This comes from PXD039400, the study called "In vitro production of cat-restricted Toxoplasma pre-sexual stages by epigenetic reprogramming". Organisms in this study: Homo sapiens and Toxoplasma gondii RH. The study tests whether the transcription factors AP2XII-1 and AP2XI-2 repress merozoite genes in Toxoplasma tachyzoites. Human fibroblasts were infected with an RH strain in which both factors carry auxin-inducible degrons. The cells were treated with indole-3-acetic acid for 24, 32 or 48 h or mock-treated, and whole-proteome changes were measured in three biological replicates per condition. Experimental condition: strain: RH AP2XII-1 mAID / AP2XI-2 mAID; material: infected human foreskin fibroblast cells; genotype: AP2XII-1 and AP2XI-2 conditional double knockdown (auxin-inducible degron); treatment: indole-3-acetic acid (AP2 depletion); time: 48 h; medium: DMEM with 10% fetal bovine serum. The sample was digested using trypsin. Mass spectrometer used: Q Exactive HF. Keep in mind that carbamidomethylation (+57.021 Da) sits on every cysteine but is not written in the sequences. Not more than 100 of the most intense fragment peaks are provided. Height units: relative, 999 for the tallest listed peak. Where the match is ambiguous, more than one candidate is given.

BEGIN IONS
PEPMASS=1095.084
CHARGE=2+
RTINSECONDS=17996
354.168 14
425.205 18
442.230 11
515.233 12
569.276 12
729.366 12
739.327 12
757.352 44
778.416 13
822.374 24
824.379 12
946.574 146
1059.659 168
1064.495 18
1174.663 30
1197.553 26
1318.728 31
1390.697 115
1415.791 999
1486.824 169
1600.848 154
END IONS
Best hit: QIEAFNAPGSDIPIFLLSTR
Chance of being right: 90%
Modified residues: none
Formula: C100H157N25O30
Calculated mass: 2188.1528 Da
Cleavages seen: 6 of 19
Protein match: SWI/SNF-related matrix-associated actin-dependent regulator of chromatin, putative (BN1205_059090, A0A125YKZ7)
Protein positions: 694-713
Observed mass: 2188.153 Da
Order not fixed by the main ion series: Q1-A4, F5-N6, G9-D11, P13-R20
Peak identities: 946.574 [y8], 1059.659 [y9], 1318.728 [y12], 1415.791 [y13], 1486.824 [y14], 442.230 [b4], 354.168 [b3-NH3], 425.205 [b4-NH3], 757.352 [b7-NH3]